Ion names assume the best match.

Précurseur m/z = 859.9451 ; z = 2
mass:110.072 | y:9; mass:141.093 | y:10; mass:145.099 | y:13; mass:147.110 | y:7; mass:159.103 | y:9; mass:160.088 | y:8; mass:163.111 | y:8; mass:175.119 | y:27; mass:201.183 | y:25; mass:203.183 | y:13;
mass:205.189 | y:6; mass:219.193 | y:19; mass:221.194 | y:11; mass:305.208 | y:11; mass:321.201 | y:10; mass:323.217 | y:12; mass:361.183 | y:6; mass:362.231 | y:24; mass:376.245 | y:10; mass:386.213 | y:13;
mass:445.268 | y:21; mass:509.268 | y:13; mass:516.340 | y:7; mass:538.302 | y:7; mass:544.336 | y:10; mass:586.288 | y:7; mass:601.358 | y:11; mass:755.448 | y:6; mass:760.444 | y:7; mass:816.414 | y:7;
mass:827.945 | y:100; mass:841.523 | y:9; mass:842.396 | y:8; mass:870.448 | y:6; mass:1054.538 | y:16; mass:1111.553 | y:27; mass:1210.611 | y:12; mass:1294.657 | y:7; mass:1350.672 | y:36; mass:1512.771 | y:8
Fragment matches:
175.119 → y1
361.183 → y3
586.288 → y5
870.448 → y9
1054.538 → y11
1111.553 → y12
1210.611 → y13
362.231 → b1
509.268 → b2
445.268 → b2-CH4SO
544.336 → b3-CH4SO
601.358 → b4-CH4SO
827.945 → precursor-CH4SO(2+)
Top candidate: [+304.2054]-GM[+15.9949]VGPSGGLGPQGER
Est. probability: 99%
PTMs: an iTRAQ 8-plex tag on the N-terminus and oxidation on M2
Molecular formula: C64[13C]7H119N22[15N]O24S
Mass error: +1.9 ppm
Bonds covered: 8 of 14
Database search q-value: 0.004
Measured neutral mass: 1717.876 Da
Stretches of unproven order: P5-S6, G7-G10, P11-Q12, G13-E14

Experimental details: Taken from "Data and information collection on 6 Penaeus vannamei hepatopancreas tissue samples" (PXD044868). In terms of species, the sample is from Penaeus vannamei. Sample conditions: material: hepatopancreas; treatment: white spot syndrome virus infection; time: 12 h post infection. The protein sample was treated with trypsin for digestion. The measurements were made on Q Exactive HF.